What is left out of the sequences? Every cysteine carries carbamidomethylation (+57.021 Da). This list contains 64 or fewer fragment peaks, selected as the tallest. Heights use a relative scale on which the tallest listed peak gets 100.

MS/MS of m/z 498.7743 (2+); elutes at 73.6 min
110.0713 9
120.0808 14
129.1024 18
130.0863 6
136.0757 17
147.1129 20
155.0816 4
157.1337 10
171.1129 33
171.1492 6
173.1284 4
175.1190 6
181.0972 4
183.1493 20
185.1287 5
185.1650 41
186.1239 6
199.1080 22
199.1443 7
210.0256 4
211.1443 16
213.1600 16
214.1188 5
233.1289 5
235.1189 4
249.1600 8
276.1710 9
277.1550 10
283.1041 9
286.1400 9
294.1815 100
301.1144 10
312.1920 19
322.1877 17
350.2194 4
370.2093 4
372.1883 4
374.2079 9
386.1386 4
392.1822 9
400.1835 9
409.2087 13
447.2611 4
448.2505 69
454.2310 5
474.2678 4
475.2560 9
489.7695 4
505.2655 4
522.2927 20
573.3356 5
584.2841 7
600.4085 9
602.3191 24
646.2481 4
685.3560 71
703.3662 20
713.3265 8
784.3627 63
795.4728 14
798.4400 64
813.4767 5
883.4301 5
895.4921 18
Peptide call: TPLYIDFK
Conf.: 99%
Close rivals: none
Calculated mass: 995.5328 Da
Mass error: +1.3 ppm
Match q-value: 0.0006
Species: Homo sapiens
Stretches of unproven order: none
Annotated peaks: 294.1815 y(2), 685.3560 y(5), 448.2505 y(7)²⁺, 798.4400 y(6), 171.1129 a(2), 602.3191 internal PLYID, 199.1080 b(2), 147.1129 y(1), 703.3662 b(6), 522.2927 y(4), 183.1493 internal PL-CO, 312.1920 b(3), 895.4921 y(7), 129.1024 y(1)-H2O, 136.0757 imm(Y), 211.1443 internal PL, 120.0808 imm(F), 409.2087 y(3), 277.1550 y(2)-NH3, 392.1822 y(3)-NH3, 374.2079 internal PLY, 475.2560 b(4), 276.1710 y(2)-H2O, 130.0863 y(1)-NH3, 447.2611 a(4), 505.2655 y(4)-NH3, 489.7695 parent-H2O²⁺, 181.0972 b(2)-H2O

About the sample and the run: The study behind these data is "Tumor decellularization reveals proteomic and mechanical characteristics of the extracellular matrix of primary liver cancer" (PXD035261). The analysed material came from Homo sapiens. Protein digestion was performed with trypsin. Mass spectrometer Orbitrap Fusion Lumos, fragmentation HCD.